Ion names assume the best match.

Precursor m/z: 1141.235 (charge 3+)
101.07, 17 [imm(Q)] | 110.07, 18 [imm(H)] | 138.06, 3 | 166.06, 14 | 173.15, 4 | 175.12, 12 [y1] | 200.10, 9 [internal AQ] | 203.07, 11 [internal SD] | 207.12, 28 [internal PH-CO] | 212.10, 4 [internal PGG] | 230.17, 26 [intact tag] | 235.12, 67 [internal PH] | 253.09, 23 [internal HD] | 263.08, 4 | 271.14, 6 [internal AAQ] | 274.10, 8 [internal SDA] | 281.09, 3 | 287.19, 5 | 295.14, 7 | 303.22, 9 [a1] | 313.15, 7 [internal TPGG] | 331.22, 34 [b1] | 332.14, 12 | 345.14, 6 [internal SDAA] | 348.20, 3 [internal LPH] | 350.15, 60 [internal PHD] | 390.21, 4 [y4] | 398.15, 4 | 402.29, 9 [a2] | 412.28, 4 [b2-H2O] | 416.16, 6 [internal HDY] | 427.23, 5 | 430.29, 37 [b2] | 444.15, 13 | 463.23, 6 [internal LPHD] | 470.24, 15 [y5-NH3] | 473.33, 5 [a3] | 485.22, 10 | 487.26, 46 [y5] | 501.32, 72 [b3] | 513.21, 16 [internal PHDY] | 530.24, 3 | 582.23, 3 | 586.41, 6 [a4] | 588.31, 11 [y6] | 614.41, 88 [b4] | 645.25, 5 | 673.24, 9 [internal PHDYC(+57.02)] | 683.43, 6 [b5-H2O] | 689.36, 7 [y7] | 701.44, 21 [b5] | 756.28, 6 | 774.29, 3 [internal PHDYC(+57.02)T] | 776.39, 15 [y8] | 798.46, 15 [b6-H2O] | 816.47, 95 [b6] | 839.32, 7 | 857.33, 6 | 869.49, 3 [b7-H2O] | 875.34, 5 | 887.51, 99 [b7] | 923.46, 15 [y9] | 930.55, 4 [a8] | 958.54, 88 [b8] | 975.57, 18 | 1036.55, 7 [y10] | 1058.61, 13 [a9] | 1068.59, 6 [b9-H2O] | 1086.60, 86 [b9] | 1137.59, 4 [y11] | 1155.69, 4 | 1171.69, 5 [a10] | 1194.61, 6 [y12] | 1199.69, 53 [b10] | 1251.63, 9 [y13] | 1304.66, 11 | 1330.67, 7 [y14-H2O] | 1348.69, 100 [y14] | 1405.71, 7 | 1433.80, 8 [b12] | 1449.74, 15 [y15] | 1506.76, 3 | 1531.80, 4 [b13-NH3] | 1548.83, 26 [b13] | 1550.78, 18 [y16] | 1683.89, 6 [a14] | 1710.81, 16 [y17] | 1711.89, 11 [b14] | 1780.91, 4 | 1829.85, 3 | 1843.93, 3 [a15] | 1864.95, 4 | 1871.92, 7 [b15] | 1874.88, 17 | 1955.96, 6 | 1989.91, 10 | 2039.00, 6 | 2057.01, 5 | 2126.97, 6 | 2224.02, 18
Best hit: (+229.16)-TVAISDAAQLPHDYC(+57.02)TTPGGTLFSTTPGGTR
Est. probability: 99%
Modifications: a TMT 6/10/11-plex tag on the N-terminus and carbamidomethylation on C15; Calculated monoisotopic mass: 3420.6823 Da; Cleavages seen: 27 of 30; Protein: Eukaryotic translation initiation factor 4E-binding protein 2 (EIF4EBP2, Q13542); Position in protein: 21-51; Observed mass: 3420.683 Da

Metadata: This sample is of Homo sapiens origin. Conditions of this sample: strain: iPSC line with NKX2-1 GFP and SFTPC tdTomato reporters; material: iPSC-derived alveolar epithelial type 2 cells; genotype: doxycycline-inducible KRAS G12D in AAVS1; extract: whole proteome; tmt mix: doxycycline vs vehicle. Protease for the digest: trypsin. Data acquired on Q Exactive HF-X. Fragment peaks have been charge-reduced to 1+ wherever their charge could be determined.